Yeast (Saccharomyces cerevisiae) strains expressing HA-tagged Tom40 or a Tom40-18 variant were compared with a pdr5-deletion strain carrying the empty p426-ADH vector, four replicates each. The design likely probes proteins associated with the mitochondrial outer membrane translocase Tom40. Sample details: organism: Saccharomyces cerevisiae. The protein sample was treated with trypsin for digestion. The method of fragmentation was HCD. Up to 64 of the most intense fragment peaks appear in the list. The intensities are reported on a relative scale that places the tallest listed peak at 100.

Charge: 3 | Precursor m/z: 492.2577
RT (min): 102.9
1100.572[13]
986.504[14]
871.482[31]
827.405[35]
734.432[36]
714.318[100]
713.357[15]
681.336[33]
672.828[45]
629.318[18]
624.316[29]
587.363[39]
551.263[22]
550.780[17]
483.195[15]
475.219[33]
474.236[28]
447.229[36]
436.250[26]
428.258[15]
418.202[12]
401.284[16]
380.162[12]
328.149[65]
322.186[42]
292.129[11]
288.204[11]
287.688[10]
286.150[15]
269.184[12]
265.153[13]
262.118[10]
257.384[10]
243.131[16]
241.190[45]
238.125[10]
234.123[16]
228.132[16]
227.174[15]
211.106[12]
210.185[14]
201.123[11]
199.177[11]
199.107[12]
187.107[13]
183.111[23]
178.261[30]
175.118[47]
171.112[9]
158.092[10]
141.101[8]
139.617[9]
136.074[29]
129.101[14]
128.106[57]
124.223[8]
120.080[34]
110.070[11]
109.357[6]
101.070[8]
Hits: {"LNFNDHFWLLR": 0.99}
PTMs: none | Chemical formula: C71H99N19O16 | Monoisotopic mass: 1473.7517 Da | Intensity explained: 32% | Cleavages seen: 10 of 10 | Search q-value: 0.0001 | Order taken from the database: none
Fragment assignments:
110.070 immonium H
120.080 immonium F
158.092 y1-NH3+
175.118 y1+
211.106 b2-NH3+
228.132 b2+
288.204 y2+
401.284 y3+
436.250 y6++
550.780 y8++
587.363 y4+
624.316 y9++
672.828 y10-NH3++
681.336 y10++
734.432 y5+
871.482 y6+
986.504 y7+